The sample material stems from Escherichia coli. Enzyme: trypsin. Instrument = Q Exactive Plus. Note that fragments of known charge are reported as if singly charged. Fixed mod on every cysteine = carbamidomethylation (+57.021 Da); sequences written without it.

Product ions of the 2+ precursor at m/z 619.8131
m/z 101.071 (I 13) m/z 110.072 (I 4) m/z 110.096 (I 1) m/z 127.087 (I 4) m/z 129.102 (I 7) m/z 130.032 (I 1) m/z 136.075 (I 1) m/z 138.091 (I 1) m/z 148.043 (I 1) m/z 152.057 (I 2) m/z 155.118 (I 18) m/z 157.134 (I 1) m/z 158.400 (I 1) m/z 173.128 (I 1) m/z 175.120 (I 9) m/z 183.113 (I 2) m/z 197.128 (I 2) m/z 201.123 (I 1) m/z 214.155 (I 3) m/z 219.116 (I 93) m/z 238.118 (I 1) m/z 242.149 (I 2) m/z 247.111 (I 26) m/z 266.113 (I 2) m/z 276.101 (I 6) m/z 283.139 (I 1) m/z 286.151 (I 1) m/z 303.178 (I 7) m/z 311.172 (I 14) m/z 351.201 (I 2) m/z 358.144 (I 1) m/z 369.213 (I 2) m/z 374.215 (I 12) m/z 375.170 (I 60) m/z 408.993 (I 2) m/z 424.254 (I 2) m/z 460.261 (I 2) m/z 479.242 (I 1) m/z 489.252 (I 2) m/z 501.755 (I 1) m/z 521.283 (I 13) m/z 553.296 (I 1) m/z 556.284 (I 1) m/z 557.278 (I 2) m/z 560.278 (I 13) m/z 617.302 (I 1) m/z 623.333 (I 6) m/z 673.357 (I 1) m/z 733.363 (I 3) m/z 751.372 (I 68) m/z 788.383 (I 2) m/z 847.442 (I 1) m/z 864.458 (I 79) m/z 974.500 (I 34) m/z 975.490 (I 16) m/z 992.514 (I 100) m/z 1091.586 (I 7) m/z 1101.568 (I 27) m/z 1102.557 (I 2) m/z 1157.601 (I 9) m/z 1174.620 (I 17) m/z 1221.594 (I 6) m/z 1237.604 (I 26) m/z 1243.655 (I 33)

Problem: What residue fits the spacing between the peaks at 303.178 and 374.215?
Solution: With a residue mass of 71.037, alanine (A) matches the gap of 71.037.

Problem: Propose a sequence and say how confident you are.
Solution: M(ox)VQLETFAQR [0.99]

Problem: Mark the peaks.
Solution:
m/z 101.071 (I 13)[immonium Q] m/z 110.072 (I 4)[?] m/z 110.096 (I 1)[?] m/z 127.087 (I 4)[?] m/z 129.102 (I 7)[?] m/z 130.032 (I 1)[?] m/z 136.075 (I 1)[?] m/z 138.091 (I 1)[?] m/z 148.043 (I 1)[?] m/z 152.057 (I 2)[?] m/z 155.118 (I 18)[?] m/z 157.134 (I 1)[?] m/z 158.400 (I 1)[?] m/z 173.128 (I 1)[?] m/z 175.120 (I 9)[y1] m/z 183.113 (I 2)[b2-CH4SO] m/z 197.128 (I 2)[?] m/z 201.123 (I 1)[?] m/z 214.155 (I 3)[int QL-CO] m/z 219.116 (I 93)[a2] m/z 238.118 (I 1)[?] m/z 242.149 (I 2)[int QL] m/z 247.111 (I 26)[b2] m/z 266.113 (I 2)[?] m/z 276.101 (I 6)[?] m/z 283.139 (I 1)[?] m/z 286.151 (I 1)[y2-NH3] m/z 303.178 (I 7)[y2] m/z 311.172 (I 14)[b3-CH4SO] m/z 351.201 (I 2)[?] m/z 358.144 (I 1)[b3-NH3] m/z 369.213 (I 2)[?] m/z 374.215 (I 12)[y3] m/z 375.170 (I 60)[b3] m/z 408.993 (I 2)[?] m/z 424.254 (I 2)[b4-CH4SO] m/z 460.261 (I 2)[?] m/z 479.242 (I 1)[?] m/z 489.252 (I 2)[?] m/z 501.755 (I 1)[?] m/z 521.283 (I 13)[y4] m/z 553.296 (I 1)[b5-CH4SO] m/z 556.284 (I 1)[?] m/z 557.278 (I 2)[?] m/z 560.278 (I 13)[?] m/z 617.302 (I 1)[b5] m/z 623.333 (I 6)[?] m/z 673.357 (I 1)[?] m/z 733.363 (I 3)[y6-H2O] m/z 751.372 (I 68)[y6] m/z 788.383 (I 2)[?] m/z 847.442 (I 1)[?] m/z 864.458 (I 79)[y7] m/z 974.500 (I 34)[y8-H2O] m/z 975.490 (I 16)[y8-NH3] m/z 992.514 (I 100)[y8] m/z 1091.586 (I 7)[y9] m/z 1101.568 (I 27)[?] m/z 1102.557 (I 2)[?] m/z 1157.601 (I 9)[?] m/z 1174.620 (I 17)[?] m/z 1221.594 (I 6)[?] m/z 1237.604 (I 26)[?] m/z 1243.655 (I 33)[?]

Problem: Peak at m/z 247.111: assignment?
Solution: Ion b2 is the peak at m/z 247.111: the first 2 residues (MV), charge 1+.

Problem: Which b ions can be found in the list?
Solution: b2, b3 and b5.

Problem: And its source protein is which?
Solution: Spermidine/putrescine import ATP-binding protein PotA (potA, P69876), residues 134 to 143.

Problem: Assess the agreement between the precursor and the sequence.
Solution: Calculated m/z 619.8135 implies an error of -0.7 ppm.